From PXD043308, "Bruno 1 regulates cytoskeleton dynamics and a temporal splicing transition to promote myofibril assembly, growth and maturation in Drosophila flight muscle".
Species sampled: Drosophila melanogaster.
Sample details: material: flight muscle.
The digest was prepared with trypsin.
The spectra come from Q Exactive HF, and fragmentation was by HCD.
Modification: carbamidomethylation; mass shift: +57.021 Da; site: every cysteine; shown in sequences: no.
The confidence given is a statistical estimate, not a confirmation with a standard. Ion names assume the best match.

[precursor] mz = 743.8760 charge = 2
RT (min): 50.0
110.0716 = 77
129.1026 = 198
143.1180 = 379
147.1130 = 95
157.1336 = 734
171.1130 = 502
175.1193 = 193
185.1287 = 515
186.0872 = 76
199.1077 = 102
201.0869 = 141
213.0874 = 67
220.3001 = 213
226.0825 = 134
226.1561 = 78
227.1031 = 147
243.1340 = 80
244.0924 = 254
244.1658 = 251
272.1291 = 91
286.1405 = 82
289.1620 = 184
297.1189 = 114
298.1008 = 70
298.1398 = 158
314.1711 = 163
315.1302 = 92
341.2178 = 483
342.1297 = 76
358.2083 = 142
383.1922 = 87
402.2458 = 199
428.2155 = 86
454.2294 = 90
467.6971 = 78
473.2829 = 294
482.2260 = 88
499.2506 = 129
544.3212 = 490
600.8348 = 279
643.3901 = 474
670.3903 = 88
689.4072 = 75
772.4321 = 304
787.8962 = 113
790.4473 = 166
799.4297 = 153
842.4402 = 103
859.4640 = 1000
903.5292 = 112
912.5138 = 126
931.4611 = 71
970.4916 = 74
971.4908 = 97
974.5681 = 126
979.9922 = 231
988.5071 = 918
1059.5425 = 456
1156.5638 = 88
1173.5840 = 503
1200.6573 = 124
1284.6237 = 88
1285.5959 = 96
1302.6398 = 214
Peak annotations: 175.1193 y1 | 289.1620 y2 | 402.2458 y3 | 473.2829 y4 | 544.3212 y5 | 643.3901 y6 | 772.4321 y7 | 859.4640 y8 | 988.5071 y9 | 1059.5425 y10 | 1173.5840 y11 | 1302.6398 y12 | 185.1287 b2 | 314.1711 b3 | 428.2155 b4 | 499.2506 b5 | 842.4402 y8-NH3 | 970.4916 y9-H2O | 1156.5638 y11-NH3 | 1284.6237 y12-H2O | 1285.5959 y12-NH3 | 482.2260 b5-NH3 | 157.1336 a2 | 143.1180 internal VA-CO | 171.1130 internal VA | 186.0872 internal NA | 201.0869 internal AE | 243.1340 internal LQ[Deamidated] | 244.0924 internal Q[Deamidated]N | 315.1302 internal Q[Deamidated]NA
Peptide call: ALQ[Deamidated]NAESEVAALNR
Probability: 99%
PTMs: deamidation on Q3; Chemical formula: C61H103N19O24; Monoisotopic mass: 1485.7423 Da; Explained intensity: 66%; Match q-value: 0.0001; Residues the ladder does not order: A1-L2